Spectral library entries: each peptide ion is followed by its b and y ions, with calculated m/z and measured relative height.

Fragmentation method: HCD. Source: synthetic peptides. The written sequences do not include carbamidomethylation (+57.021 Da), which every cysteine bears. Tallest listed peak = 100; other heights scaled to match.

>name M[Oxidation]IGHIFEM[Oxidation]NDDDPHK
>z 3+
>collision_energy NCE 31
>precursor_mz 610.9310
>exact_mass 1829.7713
mz | intensity (%) | Annotation
147.113 | 15 | y1
261.127 | 10 | b2
284.172 | 13 | y2
363.656 | 6 | y6 2+
381.224 | 100 | y3
422.705 | 11 | b7 2+
455.207 | 17 | b4
496.251 | 4 | y4
568.291 | 22 | b5
715.360 | 17 | b6
726.305 | 23 | y6
840.348 | 33 | y7
844.402 | 29 | b7
987.384 | 11 | y8
991.438 | 6 | b8

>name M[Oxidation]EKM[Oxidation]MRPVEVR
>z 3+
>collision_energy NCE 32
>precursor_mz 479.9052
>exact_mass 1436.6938
mz | intensity (%) | Annotation
175.119 | 24 | y1
274.187 | 100 | y2
277.085 | 9 | b2
300.179 | 6 | y5 2+
378.230 | 13 | y6 2+
403.230 | 8 | y3
405.180 | 2 | b3
420.182 | 9 | b6 2+
443.750 | 26 | y7 2+
502.298 | 3 | y4
517.268 | 78 | y8 2+
581.315 | 72 | y9 2+
582.764 | 18 | b9 2+
599.351 | 52 | y5
632.298 | 2 | b10 2+
645.836 | 29 | y10 2+

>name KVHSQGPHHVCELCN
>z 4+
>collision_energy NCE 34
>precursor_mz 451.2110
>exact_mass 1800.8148
mz | intensity (%) | Annotation
133.061 | 97 | y1
226.634 | 1 | b4 2+
228.171 | 3 | b2
290.664 | 1 | b5 2+
293.091 | 11 | y2
319.174 | 1 | b6 2+
336.842 | 4 | b9 3+
365.230 | 8 | b3
369.865 | 4 | b10 3+
423.209 | 23 | b11 3+
436.230 | 15 | b8 2+
452.262 | 1 | b4
466.223 | 30 | b12 3+
503.918 | 4 | b13 3+
504.760 | 38 | b9 2+
554.294 | 38 | b10 2+
634.309 | 40 | b11 2+
637.342 | 3 | b6
698.831 | 100 | b12 2+
755.373 | 16 | b13 2+
871.453 | 10 | b8
1008.512 | 3 | b9
1107.581 | 2 | b10

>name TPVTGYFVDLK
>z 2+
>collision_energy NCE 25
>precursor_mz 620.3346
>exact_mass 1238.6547
mz | intensity (%) | Annotation
147.113 | 11 | y1
199.108 | 35 | b2
260.197 | 51 | y2
298.176 | 42 | b3
375.224 | 10 | y3
399.224 | 22 | b4
456.245 | 4 | b5
471.750 | 1 | y8 2+
474.292 | 5 | y4
521.284 | 8 | y9 2+
569.811 | 87 | y10 2+
619.309 | 5 | b6
621.361 | 11 | y5
766.377 | 5 | b7
784.424 | 11 | y6
841.445 | 56 | y7
865.445 | 4 | b8
942.493 | 100 | y8
980.472 | 27 | b9
1041.562 | 44 | y9
1093.556 | 3 | b10
1138.614 | 5 | y10

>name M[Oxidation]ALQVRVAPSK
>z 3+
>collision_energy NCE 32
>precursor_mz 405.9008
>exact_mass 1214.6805
mz | intensity (%) | Annotation
147.113 | 100 | y1
166.102 | 2 | y3 2+
219.080 | 13 | b2
234.145 | 26 | y2
329.206 | 10 | y6 2+
331.198 | 65 | y3
332.164 | 6 | b3
358.200 | 3 | b6 2+
378.740 | 26 | y7 2+
402.235 | 19 | y4
407.734 | 3 | b7 2+
442.769 | 69 | y8 2+
499.311 | 57 | y9 2+
501.303 | 5 | y5
534.830 | 29 | y10 2+
657.404 | 8 | y6
756.473 | 22 | y7
884.531 | 14 | y8

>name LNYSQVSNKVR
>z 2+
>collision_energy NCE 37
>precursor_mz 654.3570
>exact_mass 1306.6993
mz | intensity (%) | Annotation
175.119 | 26 | y1
228.134 | 89 | b2
274.187 | 10 | y2
391.198 | 9 | b3
402.282 | 8 | y3
415.746 | 3 | y7 2+
459.262 | 16 | y8 2+
478.230 | 4 | b4
516.325 | 9 | y4
540.793 | 13 | y9 2+
597.815 | 9 | y10 2+
603.357 | 68 | y5
702.426 | 67 | y6
830.484 | 49 | y7
917.516 | 100 | y8
1080.580 | 59 | y9
1194.623 | 12 | y10

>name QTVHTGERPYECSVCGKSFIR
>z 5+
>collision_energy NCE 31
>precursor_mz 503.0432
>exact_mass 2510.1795
mz | intensity (%) | Annotation
175.119 | 29 | y1
230.114 | 3 | b2
261.655 | 3 | y4 2+
288.203 | 9 | y2
325.703 | 5 | y5 2+
329.182 | 2 | b3
354.214 | 10 | y6 2+
405.199 | 7 | y10 3+
434.229 | 100 | y7 2+
435.271 | 11 | y3
483.763 | 35 | y8 2+
503.757 | 37 | b9 2+
522.303 | 77 | y4
527.279 | 36 | y9 2+
607.294 | 28 | y10 2+
629.966 | 5 | y15 3+
648.973 | 32 | y16 3+
649.810 | 11 | b11 2+
650.398 | 9 | y5
671.816 | 5 | y11 2+
682.656 | 35 | y17 3+
707.420 | 36 | y6
728.342 | 8 | y18 3+
801.874 | 4 | y13 2+
867.451 | 32 | y7

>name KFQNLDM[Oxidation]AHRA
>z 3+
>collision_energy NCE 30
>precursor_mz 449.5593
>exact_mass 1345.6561
mz | intensity (%) | Annotation
192.111 | 16 | y3 2+
227.630 | 11 | y4 2+
246.156 | 27 | y2
301.147 | 38 | y5 2+
358.661 | 31 | y6 2+
383.215 | 76 | y3
415.203 | 16 | y7 2+
454.252 | 87 | y4
472.224 | 28 | y8 2+
518.272 | 42 | b4
536.254 | 38 | y9 2+
601.287 | 42 | y5
609.788 | 100 | y10 2+
631.356 | 33 | b5
716.314 | 45 | y6
746.383 | 42 | b6

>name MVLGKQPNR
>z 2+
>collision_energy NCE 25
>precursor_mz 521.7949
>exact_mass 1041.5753
mz | intensity (%) | Annotation
175.119 | 15 | y1
231.116 | 61 | b2
321.688 | 8 | y5 2+
344.200 | 21 | b3
350.198 | 15 | y6 2+
386.215 | 25 | y3
406.741 | 100 | y7 2+
456.275 | 19 | y8 2+
514.273 | 34 | y4
642.368 | 16 | y5
657.375 | 16 | b6
699.390 | 59 | y6
812.474 | 62 | y7

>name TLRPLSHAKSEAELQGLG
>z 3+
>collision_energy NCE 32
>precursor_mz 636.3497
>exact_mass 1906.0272
mz | intensity (%) | Annotation
189.123 | 25 | y2
246.145 | 10 | y3
371.240 | 23 | b3
374.203 | 3 | y4
403.238 | 9 | b7 2+
438.756 | 3 | b8 2+
502.804 | 4 | b9 2+
546.320 | 2 | b10 2+
581.377 | 9 | b5
610.841 | 9 | b11 2+
646.359 | 25 | b12 2+
668.409 | 10 | b6
710.881 | 98 | b13 2+
767.423 | 68 | b14 2+
805.468 | 21 | b7
831.452 | 35 | b15 2+
859.963 | 100 | b16 2+
876.505 | 26 | b8
1004.600 | 9 | b9

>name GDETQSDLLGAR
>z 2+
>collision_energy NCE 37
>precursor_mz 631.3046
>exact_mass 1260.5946
mz | intensity (%) | Annotation
173.056 | 43 | b2
175.119 | 25 | y1
246.156 | 7 | y2
302.098 | 17 | b3
303.178 | 51 | y3
403.146 | 8 | b4
416.262 | 33 | y4
430.235 | 1 | y8 2+
480.759 | 1 | y9 2+
529.346 | 67 | y5
531.205 | 1 | b5
644.373 | 30 | y6
731.405 | 100 | y7
859.463 | 46 | y8
960.511 | 28 | y9
1089.553 | 3 | y10

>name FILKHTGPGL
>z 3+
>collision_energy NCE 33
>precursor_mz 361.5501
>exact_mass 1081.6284
mz | intensity (%) | Annotation
132.102 | 100 | y1
189.123 | 28 | y2
261.160 | 57 | b2
286.176 | 13 | y3
320.202 | 1 | b5 2+
343.198 | 4 | y4
355.203 | 4 | y7 2+
370.726 | 3 | b6 2+
374.244 | 5 | b3
399.237 | 12 | b7 2+
411.745 | 11 | y8 2+
444.245 | 5 | y5
447.763 | 2 | b8 2+
468.287 | 1 | y9 2+
476.274 | 5 | b9 2+
581.304 | 6 | y6
639.398 | 2 | b5
709.399 | 11 | y7
740.445 | 2 | b6
797.467 | 21 | b7
822.483 | 4 | y8

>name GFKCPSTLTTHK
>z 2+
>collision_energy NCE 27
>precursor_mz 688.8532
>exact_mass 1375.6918
mz | intensity (%) | Annotation
147.113 | 3 | y1
205.097 | 2 | b2
284.172 | 6 | y2
333.192 | 12 | b3
385.219 | 5 | y3
442.745 | 1 | y8 2+
486.267 | 6 | y4
493.223 | 57 | b4
522.761 | 8 | y9 2+
547.271 | 1 | b10 2+
586.808 | 33 | y10 2+
590.276 | 1 | b5
599.351 | 2 | y5
615.800 | 3 | b11 2+
660.342 | 6 | y11 2+
700.399 | 3 | y6
787.431 | 4 | y7
884.484 | 100 | y8
891.439 | 2 | b8
992.487 | 1 | b9
1044.514 | 51 | y9
1093.535 | 4 | b10
1172.609 | 4 | y10
1230.594 | 2 | b11